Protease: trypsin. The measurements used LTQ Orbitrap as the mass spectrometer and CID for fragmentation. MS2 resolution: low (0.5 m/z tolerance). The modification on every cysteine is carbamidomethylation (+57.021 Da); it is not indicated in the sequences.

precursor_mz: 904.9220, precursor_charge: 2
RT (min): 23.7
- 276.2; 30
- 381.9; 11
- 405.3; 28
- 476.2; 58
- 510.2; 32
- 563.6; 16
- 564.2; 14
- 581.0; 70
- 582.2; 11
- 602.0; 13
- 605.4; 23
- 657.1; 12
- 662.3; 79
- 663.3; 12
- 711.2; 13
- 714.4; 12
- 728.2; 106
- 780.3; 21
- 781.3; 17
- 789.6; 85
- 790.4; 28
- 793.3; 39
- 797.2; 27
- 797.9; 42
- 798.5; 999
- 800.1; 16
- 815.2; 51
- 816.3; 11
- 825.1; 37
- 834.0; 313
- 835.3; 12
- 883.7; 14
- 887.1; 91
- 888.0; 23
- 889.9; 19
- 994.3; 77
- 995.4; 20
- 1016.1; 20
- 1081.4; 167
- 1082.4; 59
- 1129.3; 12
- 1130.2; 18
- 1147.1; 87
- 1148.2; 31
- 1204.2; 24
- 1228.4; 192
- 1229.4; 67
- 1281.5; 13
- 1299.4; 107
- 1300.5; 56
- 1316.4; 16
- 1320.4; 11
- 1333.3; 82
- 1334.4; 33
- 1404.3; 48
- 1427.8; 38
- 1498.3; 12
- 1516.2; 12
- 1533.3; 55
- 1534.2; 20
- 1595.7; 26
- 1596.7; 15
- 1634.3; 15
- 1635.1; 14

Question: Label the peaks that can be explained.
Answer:
mz,ion
276.2,y2
405.3,y3
476.2,y4
662.3,y6
793.3,y7
994.3,y9
1081.4,y10
1228.4,y11
1299.4,y12
1595.7,y15
798.5,y15(2+)
834.0,y16(2+)
510.2,b6
581.0,b7
728.2,b8
815.2,b9
1147.1,b12
1333.3,b14
1404.3,b15
1533.3,b16
797.2,b9-H2O
789.6,y15-H2O(2+) or y15-NH3(2+)
663.3,y6 M+1
816.3,b9 M+1
995.4,y9 M+1
1082.4,y10 M+1
1148.2,b12 M+1
1229.4,y11 M+1
1300.5,y12 M+1
1334.4,b14 M+1
1534.2,b16 M+1
1596.7,y15 M+1

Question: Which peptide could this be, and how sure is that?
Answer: AAAPAQAFSSNMGEAETR (prob. 99%)

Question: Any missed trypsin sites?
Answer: Missed sites: 0.

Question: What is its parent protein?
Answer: Dihydrolipoamide acetyltransferase component of pyruvate dehydrogenase complex (C8U37_101219, A0A2T5IRD0), residues 301 to 318.